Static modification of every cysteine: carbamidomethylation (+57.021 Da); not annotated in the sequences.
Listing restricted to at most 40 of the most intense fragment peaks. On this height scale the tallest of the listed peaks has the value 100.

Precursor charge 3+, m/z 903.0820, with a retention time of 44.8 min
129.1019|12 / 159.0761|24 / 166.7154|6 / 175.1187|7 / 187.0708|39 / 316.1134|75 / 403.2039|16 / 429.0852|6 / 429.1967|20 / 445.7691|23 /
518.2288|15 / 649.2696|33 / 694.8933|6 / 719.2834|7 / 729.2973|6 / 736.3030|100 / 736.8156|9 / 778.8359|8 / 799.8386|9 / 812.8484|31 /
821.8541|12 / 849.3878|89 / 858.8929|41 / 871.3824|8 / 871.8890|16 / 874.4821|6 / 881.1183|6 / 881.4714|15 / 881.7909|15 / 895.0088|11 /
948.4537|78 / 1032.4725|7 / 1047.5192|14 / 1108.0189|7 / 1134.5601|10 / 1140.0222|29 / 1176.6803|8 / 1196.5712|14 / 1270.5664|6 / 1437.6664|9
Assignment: DAELSQM[Oxidation]QTHISDTSVVLSMDNNR - 0.99
Mods: oxidation on M7
Error: +0.6 ppm
Intensity explained: 76%
Backbone bonds with an ion: 15 of 23
Neutral mass: 2706.224 Da
Explained peaks:
- a2+, 159.0761
- y1+, 175.1187
- b2+, 187.0708
- b3+, 316.1134
- y3+, 403.2039
- b4+, 429.1967
- y4+, 518.2288
- y5+, 649.2696
- y6-NH3+, 719.2834
- y6+, 736.3030
- b13++, 736.8156
- b14-NH3++, 778.8359
- b15-H2O++, 821.8541
- y7+, 849.3878
- b16-H2O++, 871.3824
- b16-H2O++ 13C, 871.8890
- y8+, 948.4537
- y18++, 1032.4725
- y9+, 1047.5192
- y20-CH4SO++, 1108.0189
- y10+, 1134.5601
- y20++, 1140.0222
- y21++, 1196.5712
- b11+, 1270.5664
- y13+, 1437.6664

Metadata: Taxonomy: Homo sapiens. Sample details: clinical group: histologically normal; time: adult; material: esophagus; extract: SDS-PAGE gel protein fractionation; method: gel fractionation, LTQ Orbitrap Velos; fraction: 08. MS2 fragmentation method: HCD.